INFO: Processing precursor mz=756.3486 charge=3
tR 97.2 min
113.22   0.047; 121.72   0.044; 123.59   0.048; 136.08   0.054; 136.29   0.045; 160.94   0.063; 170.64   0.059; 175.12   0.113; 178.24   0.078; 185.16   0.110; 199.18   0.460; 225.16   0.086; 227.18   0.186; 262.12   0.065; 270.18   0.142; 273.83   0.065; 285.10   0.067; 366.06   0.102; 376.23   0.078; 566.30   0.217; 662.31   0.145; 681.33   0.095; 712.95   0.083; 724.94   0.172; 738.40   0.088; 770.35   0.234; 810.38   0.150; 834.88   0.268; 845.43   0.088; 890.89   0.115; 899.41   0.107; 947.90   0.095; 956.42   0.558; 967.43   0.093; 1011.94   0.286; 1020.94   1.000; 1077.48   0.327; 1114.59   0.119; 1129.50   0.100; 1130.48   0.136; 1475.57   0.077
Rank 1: LLENEETDREEVEDVYER (confident, 99%)
Modified residues: none
Explained intensity: 68%
Backbone bonds with an ion: 11 of 17
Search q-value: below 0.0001
Organism: Caenorhabditis elegans
Order taken from the database: T7-D8, R9-V12, V15-E17
Identified fragments:
- 136.08: immonium Y
- 175.12: y1
- 199.18: a2
- 227.18: b2
- 566.30: y4
- 662.31: y10^2
- 681.33: y5
- 770.35: y12^2
- 810.38: y6
- 834.88: y13^2
- 890.89: y14-NH3^2
- 899.41: y14^2
- 947.90: y15-NH3^2
- 956.42: y15^2
- 1011.94: y16-H2O^2
- 1020.94: y16^2
- 1077.48: y17^2

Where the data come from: Species of origin: Caenorhabditis elegans. Sample conditions: material: whole body; genotype: wild type; treatment: Pseudomonas lurida MYb11; time: 12 h post L4 (young adult); medium: peptone-free medium plates. Protein digestion was performed with trypsin. Mass spectrometer Orbitrap Fusion Lumos, fragmentation HCD.